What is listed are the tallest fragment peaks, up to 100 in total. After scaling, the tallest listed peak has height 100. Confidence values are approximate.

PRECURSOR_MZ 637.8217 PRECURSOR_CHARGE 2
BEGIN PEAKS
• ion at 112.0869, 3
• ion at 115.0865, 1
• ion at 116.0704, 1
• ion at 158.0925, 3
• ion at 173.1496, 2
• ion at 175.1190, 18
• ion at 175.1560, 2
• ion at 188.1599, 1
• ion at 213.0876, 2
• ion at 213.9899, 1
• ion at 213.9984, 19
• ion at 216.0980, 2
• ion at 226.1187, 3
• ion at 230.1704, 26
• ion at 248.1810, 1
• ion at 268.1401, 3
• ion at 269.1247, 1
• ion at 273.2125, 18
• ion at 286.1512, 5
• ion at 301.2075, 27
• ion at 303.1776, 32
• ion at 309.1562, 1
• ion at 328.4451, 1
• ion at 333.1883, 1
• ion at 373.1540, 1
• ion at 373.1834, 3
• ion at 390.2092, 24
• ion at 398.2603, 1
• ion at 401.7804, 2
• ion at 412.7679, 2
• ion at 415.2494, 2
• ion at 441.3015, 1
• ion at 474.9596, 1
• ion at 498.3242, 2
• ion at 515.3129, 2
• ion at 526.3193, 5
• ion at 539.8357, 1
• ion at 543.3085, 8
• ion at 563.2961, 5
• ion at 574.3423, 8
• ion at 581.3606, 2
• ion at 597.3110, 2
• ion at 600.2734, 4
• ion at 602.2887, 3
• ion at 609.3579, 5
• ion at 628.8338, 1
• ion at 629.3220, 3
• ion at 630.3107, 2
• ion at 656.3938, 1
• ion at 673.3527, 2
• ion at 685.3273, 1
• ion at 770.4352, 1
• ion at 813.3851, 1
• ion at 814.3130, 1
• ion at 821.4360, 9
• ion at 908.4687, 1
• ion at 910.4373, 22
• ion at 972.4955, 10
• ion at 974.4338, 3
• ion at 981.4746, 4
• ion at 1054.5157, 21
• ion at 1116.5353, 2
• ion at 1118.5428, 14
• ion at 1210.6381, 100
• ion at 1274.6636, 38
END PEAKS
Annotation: 112.09 -> imm(R-NH3); 158.09 -> y1-NH3; 175.12 -> y1; 230.17 -> tag ion; 273.21 -> a1; 286.15 -> y2-NH3; 301.21 -> b1; 303.18 -> y2; 373.15 -> int. PQM[+15.9949]; 373.18 -> y3-NH3; 390.21 -> y3; 398.26 -> b2; 498.32 -> a3; 526.32 -> b3; 602.29 -> y5; 609.36 -> b4-CH4SO; 673.35 -> b4; 685.33 -> y6-CH4SO; 813.39 -> y7-CH4SO; 821.44 -> b6-CH4SO; 908.47 -> b7-CH4SO; 910.44 -> y8-CH4SO; 974.43 -> y8
Proposed peptide: [+229.1629]-APQM[+15.9949]PDSQR
Certainty: 99%
Elemental formula: C49[13C]4H88N15[15N]O18S; Calculated mass: 1273.6288 Da; Error: +0.1 ppm; Share of listed intensity explained: 43%; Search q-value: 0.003; Source protein: Synaptopodin-2 (SYNPO2, Q9UMS6); Species: Homo sapiens; Neutral mass: 1273.629 Da

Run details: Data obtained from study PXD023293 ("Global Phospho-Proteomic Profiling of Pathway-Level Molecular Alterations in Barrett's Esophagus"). The sample originates from Homo sapiens. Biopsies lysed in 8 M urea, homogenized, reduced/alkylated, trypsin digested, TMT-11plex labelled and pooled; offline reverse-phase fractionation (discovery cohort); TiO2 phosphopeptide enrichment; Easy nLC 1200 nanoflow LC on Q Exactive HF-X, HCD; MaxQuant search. Experimental condition: material: esophageal biopsy; multiplexed: Barrett's esophagus, paired adjacent normal and non-Barrett's control biopsies. Proteolysis was carried out with trypsin. Spectrometer: Q Exactive HF-X. Fragment m/z values are singly charged equivalents where a charge could be assigned, and as recorded otherwise.